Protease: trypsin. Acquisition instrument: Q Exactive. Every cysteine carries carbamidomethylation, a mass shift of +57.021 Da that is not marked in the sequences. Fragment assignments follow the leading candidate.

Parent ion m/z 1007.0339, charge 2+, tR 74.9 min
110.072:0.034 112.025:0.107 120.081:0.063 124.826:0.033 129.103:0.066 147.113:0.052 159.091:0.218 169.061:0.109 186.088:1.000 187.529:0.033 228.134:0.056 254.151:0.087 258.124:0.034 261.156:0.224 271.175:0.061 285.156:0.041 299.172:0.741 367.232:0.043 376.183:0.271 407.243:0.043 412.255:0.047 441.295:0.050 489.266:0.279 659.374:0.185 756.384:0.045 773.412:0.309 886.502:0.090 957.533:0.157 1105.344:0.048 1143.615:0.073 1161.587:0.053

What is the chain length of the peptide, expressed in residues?
19 residues long.

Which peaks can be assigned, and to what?
147.11 is y1; 261.16 is y3; 376.18 is y4; 489.27 is y5; 659.37 is y7; 773.41 is y8; 886.50 is y9; 957.53 is y10; 1143.62 is y11; 186.09 is b2; 299.17 is b3; 412.26 is b4; 129.10 is y1-18; 756.38 is y8-17; 169.06 is b2-17; 271.18 is a3; 228.13 is internal-NL; 258.12 is internal-WA; 285.16 is internal-ING; 159.09 is immonium W

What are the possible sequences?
{"ANLLWANSWAINGLLDGGK": "secure, 99%"}